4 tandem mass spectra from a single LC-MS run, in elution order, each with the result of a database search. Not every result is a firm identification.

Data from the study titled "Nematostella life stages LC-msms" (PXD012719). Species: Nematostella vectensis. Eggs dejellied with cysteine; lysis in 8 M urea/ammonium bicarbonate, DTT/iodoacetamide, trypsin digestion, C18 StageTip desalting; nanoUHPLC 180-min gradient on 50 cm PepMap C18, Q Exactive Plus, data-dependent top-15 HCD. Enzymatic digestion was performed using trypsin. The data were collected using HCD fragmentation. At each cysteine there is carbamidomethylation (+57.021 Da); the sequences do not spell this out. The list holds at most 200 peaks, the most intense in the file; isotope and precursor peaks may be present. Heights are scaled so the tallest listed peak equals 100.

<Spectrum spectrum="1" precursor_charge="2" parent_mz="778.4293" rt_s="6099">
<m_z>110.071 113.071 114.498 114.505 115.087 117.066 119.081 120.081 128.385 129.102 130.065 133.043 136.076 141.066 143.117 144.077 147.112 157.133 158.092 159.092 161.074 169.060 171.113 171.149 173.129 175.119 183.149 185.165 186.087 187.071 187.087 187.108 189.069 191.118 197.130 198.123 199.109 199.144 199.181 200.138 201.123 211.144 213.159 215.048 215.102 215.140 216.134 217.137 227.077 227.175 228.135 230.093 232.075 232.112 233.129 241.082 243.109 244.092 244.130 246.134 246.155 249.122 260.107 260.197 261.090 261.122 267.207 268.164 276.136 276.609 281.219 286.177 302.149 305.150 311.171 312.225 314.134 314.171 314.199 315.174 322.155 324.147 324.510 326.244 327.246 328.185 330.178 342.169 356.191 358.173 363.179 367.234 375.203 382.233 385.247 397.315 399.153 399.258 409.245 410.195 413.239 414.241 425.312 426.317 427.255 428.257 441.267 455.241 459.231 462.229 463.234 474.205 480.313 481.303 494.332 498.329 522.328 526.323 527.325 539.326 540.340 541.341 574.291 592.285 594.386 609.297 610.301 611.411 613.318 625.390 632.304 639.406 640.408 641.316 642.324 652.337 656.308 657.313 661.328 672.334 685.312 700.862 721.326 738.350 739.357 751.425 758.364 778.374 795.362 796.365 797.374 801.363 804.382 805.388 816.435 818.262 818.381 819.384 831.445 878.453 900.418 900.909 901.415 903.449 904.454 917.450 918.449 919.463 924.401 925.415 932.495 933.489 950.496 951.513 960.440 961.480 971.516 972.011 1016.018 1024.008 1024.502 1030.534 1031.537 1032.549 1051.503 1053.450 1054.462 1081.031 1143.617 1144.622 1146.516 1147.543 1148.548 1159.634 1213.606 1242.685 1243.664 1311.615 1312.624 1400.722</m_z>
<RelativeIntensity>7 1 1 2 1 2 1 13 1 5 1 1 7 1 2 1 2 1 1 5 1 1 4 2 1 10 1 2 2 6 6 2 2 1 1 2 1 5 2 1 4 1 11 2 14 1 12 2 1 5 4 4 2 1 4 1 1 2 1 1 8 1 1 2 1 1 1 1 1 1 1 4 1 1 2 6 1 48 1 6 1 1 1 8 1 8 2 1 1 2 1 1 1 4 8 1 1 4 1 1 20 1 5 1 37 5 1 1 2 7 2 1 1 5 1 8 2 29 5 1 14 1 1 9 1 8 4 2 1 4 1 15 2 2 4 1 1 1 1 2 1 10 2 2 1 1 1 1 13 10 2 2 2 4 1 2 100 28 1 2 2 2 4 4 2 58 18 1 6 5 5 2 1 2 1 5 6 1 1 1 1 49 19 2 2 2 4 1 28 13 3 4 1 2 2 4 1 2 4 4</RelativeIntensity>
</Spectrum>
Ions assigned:
| m/z | ion |
|---|---|
| 818.381 | y7 |
| 917.450 | y8 |
| 1030.534 | y9 |
| 314.171 | b3 |
| 427.255 | int(DVVL) |
| 526.323 | b5 |
| 1143.617 | y10 |
| 819.384 | y7 M+1 |
| 413.239 | b4 |
| 1031.537 | y9 M+1 |
| 918.449 | y8 M+1 |
| 639.406 | b6 |
| 215.102 | b2 |
| 1144.622 | y10 M+1 |
| 213.159 | int(VL) |
| 175.119 | y1 |
| 592.285 | y5 |
| 326.244 | int(VLI) |
| 498.329 | a5 |
| 385.247 | a4 |
| 312.225 | int(VVL) |
| 315.174 | b3 M+1 |
| 428.257 | int(DVVL) M+1 |
| 227.175 | int(LI) |
| 199.144 | int(VV) |
| 527.325 | b5 M+1 |
| 425.312 | int(VVLI) |
| 1242.685 | y11 |
| 286.177 | a3 |
| 199.181 | int(LI-CO) |
| 171.149 | int(VV-CO) |
| 186.087 | int(QG) |
| 801.363 | y7-NH3 |
| 900.418 | y8-NH3 |
| 611.411 | a6 |
| 185.165 | int(VL-CO) |
| 189.069 | int(GM) |
| 459.231 | y8²⁺ |
| 187.108 | a2 |
| 1032.549 | y9 M+2 |
| 640.408 | b6 M+1 |
| 721.326 | y6 |
| 158.092 | y1-NH3 |
| 414.241 | b4 M+1 |
| 327.246 | int(VLI) M+1 |
| 363.179 | y3 |
| 161.074 | int(GM-CO) |
| 426.317 | int(VVLI) M+1 |
| 197.130 | int(VP) |
Sequence: VDVVLIVPETQGMR
Estimated confidence: 99%
Modified residues: none | Chemical formula: C68H118N18O21S | Monoisotopic mass: 1554.8440 Da | Matched intensity: 61% | Backbone bonds with an ion: 10 of 13 | Organism: Nematostella vectensis

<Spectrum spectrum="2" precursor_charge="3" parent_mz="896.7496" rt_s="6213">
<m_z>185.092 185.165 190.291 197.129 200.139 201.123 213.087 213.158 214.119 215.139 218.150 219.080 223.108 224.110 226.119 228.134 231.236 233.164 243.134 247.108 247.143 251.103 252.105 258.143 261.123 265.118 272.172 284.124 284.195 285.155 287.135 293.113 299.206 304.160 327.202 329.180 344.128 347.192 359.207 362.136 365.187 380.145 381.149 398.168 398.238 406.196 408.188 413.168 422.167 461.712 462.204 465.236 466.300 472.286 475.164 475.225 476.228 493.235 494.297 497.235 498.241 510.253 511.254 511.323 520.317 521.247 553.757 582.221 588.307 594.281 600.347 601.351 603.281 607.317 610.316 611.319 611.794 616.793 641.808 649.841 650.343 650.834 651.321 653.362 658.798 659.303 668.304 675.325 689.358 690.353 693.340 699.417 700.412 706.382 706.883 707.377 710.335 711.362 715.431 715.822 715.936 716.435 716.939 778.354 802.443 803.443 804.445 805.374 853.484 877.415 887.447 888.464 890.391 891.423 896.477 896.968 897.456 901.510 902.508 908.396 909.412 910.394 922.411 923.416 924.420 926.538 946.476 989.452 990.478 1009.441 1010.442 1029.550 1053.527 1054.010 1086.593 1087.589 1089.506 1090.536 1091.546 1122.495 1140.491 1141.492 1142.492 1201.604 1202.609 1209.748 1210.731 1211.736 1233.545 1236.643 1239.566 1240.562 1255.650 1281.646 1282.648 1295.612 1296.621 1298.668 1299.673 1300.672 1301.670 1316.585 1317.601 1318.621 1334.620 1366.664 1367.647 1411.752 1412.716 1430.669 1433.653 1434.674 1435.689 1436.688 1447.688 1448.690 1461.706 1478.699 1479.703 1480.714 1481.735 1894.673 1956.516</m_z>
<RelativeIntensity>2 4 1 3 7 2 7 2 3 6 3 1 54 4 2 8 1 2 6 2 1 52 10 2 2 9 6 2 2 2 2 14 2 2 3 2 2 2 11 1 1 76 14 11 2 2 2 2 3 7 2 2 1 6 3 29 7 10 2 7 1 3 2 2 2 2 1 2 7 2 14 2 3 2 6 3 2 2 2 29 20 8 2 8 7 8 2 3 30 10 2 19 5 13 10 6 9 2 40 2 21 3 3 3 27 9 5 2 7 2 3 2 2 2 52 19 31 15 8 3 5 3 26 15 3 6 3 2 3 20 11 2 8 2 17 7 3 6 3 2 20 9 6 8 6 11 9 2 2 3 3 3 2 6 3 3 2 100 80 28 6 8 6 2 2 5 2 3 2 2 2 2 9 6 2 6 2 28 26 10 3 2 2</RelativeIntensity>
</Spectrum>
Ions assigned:
| m/z | ion |
|---|---|
| 922.411 | y8 |
| 1140.491 | y10 |
| 1009.441 | y9 |
| 923.416 | y8 M+1 |
| 293.113 | b2 |
| 1010.442 | y9 M+1 |
| 493.235 | y4-NH3 |
| 265.118 | a2 |
| 1141.492 | y10 M+1 |
| 710.335 | y6 |
| 1435.689 | y13-H2O |
| 1316.585 | b11-H2O |
| 659.303 | b11-NH3²⁺ |
| 461.712 | y8²⁺ |
| 658.798 | b11-H2O²⁺ |
| 200.139 | y2-H2O |
| 1436.688 | y13-H2O M+1 |
| 1142.492 | y10 M+2 |
| 1448.690 | b12 M+1 |
| 422.167 | b3-H2O |
| 1240.562 | y11 M+1 |
| 1239.566 | y11 |
| 510.253 | y4 |
| 218.150 | y2 |
| 924.420 | y8 M+2 |
| 1122.495 | y10-H2O |
| 1233.545 | b10 |
| 1447.688 | b12 |
| 890.391 | p-NH3³⁺ |
| 1334.620 | b11 |
| 1430.669 | b12-NH3 |
| 347.192 | y3 |
| 521.247 | b4-H2O |
| 668.304 | y12-NH3²⁺ |
| 715.822 | b12-NH3²⁺ |
| 201.123 | y2-NH3 |
| 329.180 | y3-H2O |
| 511.254 | y4 M+1 |
Sequence: EYFVDNTHNLTLVMSPDAEYEAK picked at isotope +2
Estimated confidence: 98%
Modified residues: none | Chemical formula: C119H176N28O41S | Monoisotopic mass: 2685.2268 Da | Matched intensity: 16% | Backbone bonds with an ion: 11 of 22 | Organism: Nematostella vectensis

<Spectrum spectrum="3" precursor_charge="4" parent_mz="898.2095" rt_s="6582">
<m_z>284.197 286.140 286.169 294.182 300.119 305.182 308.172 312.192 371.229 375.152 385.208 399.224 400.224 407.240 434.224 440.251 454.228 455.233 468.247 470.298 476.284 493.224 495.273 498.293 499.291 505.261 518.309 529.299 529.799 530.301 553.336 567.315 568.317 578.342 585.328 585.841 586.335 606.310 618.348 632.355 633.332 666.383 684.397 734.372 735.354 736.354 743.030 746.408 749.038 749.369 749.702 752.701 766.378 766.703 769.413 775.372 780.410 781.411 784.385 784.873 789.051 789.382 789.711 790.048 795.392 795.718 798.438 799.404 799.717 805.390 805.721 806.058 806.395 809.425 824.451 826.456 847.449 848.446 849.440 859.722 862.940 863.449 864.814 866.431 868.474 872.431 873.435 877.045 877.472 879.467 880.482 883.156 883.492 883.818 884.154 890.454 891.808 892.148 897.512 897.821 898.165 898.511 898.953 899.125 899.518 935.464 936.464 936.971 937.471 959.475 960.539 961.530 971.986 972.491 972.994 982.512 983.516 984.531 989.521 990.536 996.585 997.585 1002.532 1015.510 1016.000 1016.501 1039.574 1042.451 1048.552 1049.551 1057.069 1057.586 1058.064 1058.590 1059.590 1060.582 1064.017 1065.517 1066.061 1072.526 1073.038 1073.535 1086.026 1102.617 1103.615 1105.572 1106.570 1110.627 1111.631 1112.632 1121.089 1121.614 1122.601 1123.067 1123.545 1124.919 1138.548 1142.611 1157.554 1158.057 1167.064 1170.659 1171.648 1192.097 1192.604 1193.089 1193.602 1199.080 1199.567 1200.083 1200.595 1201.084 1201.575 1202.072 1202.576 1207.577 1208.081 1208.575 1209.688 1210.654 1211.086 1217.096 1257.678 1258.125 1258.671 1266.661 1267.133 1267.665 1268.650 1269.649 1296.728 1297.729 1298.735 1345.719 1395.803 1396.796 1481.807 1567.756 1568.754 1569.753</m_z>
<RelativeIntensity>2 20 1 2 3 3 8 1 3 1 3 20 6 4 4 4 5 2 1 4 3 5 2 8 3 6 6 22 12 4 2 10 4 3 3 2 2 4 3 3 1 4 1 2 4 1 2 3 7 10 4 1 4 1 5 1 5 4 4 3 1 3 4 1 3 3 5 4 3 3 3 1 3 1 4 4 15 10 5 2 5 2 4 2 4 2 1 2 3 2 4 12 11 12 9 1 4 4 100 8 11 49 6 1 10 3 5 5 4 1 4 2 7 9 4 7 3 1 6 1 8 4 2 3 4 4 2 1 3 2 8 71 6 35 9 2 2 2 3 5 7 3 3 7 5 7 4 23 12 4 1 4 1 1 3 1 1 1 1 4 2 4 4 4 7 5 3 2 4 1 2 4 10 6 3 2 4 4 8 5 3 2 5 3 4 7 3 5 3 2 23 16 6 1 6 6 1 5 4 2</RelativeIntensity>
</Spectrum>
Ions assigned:
| m/z | ion |
|---|---|
| 1057.586 | y10 |
| 1058.590 | y10 M+1 |
| 529.299 | y10²⁺ |
| 847.449 | y8 |
| 529.799 | y10²⁺ M+1 |
| 1201.575 | b21-NH3²⁺ |
| 749.369 | b19³⁺ M+1 |
| 848.446 | y8 M+1 |
| 1059.590 | y10 M+2 |
| 972.491 | b16²⁺ M+1 |
| 1102.617 | b9 |
| 982.512 | y19²⁺ |
| 971.986 | b16²⁺ |
| 749.038 | b19³⁺ |
| 989.521 | b8 |
| 505.261 | y5 |
| 1202.072 | b21-NH3²⁺ M+1 |
| 1103.615 | b9 M+1 |
| 1072.526 | b18²⁺ |
| 862.940 | b14²⁺ |
| 936.464 | b15²⁺ |
| 780.410 | y15²⁺ |
| 936.971 | b15²⁺ M+1 |
| 826.456 | b7 |
| 1201.084 | b21-H2O²⁺ |
| 440.251 | int(PITQ) |
| 1158.057 | b20-NH3²⁺ |
| 972.994 | b16²⁺ M+2 |
| 434.224 | y4 |
| 1170.659 | y11 |
| 470.298 | b4 |
| 530.301 | y10²⁺ M+2 |
| 749.702 | b19³⁺ M+2 |
| 960.539 | y9 |
| 937.471 | b15²⁺ M+2 |
| 1015.510 | b17²⁺ |
| 746.408 | y7 |
| 305.182 | y3 |
| 371.229 | int(IKE) |
| 385.208 | int(SSLP) |
| 618.348 | y6 |
| 1258.125 | b22-NH3²⁺ |
| 1202.576 | b21-NH3²⁺ M+2 |
| 961.530 | a8 |
| 1039.574 | y10-H2O |
| 553.336 | int(PITQI) |
| 863.449 | b14²⁺ M+1 |
| 294.182 | int(PIT-H2O) |
| 585.841 | y11²⁺ |
| 495.273 | b8²⁺ |
| 1064.017 | b18-NH3²⁺ |
| 809.425 | b7-NH3 |
| 1123.067 | b19²⁺ |
| 1157.554 | b20-H2O²⁺ |
| 312.192 | int(PIT) |
Sequence: VIKEVEQYIPEHCVFASNTSSLPITQIAEASK picked at isotope +1
Estimated confidence: 55%
Could also be: VIKEVEQYIPEHCVFASN(+0.98)TSSLPITQIAEASK (prob. 40%)
A deamidated peptide is hard to tell from a heavier isotope of the unmodified one.
Organism: Nematostella vectensis

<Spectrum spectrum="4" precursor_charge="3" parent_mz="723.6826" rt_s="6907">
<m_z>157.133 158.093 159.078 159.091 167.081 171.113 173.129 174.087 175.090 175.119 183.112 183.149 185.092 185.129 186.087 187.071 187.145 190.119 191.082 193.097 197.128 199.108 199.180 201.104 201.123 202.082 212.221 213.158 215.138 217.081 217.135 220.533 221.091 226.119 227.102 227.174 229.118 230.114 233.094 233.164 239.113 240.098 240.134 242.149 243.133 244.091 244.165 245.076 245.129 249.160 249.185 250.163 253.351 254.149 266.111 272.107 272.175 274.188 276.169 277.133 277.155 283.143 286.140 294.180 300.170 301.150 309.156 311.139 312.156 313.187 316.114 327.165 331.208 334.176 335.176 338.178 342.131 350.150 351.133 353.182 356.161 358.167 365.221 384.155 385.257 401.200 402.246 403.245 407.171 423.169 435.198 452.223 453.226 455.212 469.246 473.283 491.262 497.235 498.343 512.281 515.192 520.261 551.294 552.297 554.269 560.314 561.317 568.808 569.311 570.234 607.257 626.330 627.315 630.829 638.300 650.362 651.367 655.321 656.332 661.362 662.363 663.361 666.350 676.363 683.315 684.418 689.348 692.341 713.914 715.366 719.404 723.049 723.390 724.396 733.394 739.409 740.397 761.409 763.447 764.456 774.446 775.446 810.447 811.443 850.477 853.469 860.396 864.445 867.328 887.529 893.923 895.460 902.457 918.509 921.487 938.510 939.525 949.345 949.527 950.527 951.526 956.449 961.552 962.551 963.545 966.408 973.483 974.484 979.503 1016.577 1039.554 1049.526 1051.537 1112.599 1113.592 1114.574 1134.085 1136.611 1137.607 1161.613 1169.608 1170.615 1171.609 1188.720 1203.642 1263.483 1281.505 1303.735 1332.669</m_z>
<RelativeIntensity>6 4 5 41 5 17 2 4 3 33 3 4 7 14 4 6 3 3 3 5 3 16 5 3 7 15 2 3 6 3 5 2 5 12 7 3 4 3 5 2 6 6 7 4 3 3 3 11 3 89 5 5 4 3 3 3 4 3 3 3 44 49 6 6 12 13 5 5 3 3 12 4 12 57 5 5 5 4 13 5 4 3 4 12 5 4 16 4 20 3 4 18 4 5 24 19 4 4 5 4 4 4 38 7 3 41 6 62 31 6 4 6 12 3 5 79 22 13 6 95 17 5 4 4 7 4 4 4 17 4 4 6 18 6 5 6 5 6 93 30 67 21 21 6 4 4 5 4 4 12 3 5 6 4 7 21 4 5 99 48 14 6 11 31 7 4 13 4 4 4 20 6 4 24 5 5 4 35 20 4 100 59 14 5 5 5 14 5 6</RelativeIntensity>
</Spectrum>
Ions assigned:
| m/z | ion |
|---|---|
| 661.362 | y7 |
| 774.446 | y8 |
| 334.176 | int(YVA) |
| 283.143 | b3-H2O |
| 560.314 | y6 |
| 175.119 | y1 |
| 775.446 | y8 M+1 |
| 473.283 | y5 |
| 662.363 | y7 M+1 |
| 402.246 | y4 |
| 202.082 | b2 |
| 1281.505 | b12 |
| 301.150 | b3 |
| 331.208 | y3 |
| 887.529 | y9 |
| 316.114 | int(ADE) |
| 286.140 | int(VAD) |
| 561.317 | y6 M+1 |
| 663.361 | y7 M+2 |
| 1114.574 | y11-NH3 |
| 1263.483 | b12-H2O |
| 335.176 | int(YVA) M+1 |
| 867.328 | b8 |
| 1016.577 | y10 |
| 174.087 | a2 |
| 158.093 | y1-NH3 |
| 244.091 | int(GAD) |
| 274.188 | y2 |
| 423.169 | int(CYV) |
| 230.114 | int(SAA) |
Sequence: NSVGADCYVADEIITSAAGVR picked at isotope +1
Estimated confidence: 99%
Modified residues: only the fixed ones | Chemical formula: C90H146N26O34S | Monoisotopic mass: 2167.0215 Da | Matched intensity: 23% | Backbone bonds with an ion: 13 of 20 | Organism: Nematostella vectensis